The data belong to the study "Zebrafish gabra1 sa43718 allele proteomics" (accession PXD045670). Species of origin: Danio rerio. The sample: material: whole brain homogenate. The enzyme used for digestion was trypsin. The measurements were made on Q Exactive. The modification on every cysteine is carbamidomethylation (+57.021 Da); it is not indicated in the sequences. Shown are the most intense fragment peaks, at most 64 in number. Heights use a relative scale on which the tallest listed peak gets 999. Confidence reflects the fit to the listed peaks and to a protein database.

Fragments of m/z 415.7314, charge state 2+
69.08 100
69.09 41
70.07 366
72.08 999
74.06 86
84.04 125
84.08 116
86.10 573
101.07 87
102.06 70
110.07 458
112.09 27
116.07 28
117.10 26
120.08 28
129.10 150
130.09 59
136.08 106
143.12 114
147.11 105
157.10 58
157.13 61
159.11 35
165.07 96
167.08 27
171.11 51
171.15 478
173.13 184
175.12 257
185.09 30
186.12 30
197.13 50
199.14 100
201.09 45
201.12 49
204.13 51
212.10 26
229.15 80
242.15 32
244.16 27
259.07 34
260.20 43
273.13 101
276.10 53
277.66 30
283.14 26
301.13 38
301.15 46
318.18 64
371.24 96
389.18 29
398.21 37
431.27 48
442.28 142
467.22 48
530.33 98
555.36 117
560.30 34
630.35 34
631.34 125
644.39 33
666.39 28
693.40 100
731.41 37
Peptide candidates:
* M[Oxidation]QLAPVR [90%]
Theoretical neutral mass: 829.4480 Da; Error: +0.3 ppm; Order not fixed by the main ion series: M1-Q2, P5-V6
Assigned peaks: immonium P at 70.07 | immonium V at 72.08 | immonium Q-NH3 at 84.04 | immonium L/I at 86.10 | immonium Q at 101.07 | immonium R-NH3 at 112.09 | y1 at 175.12 | b2-CH4SO at 212.10 | b2-NH3 at 259.07 | b2 at 276.10 | y3 at 371.24 | b3 at 389.18 | y4 at 442.28 | y5 at 555.36 | y6-NH3 at 666.39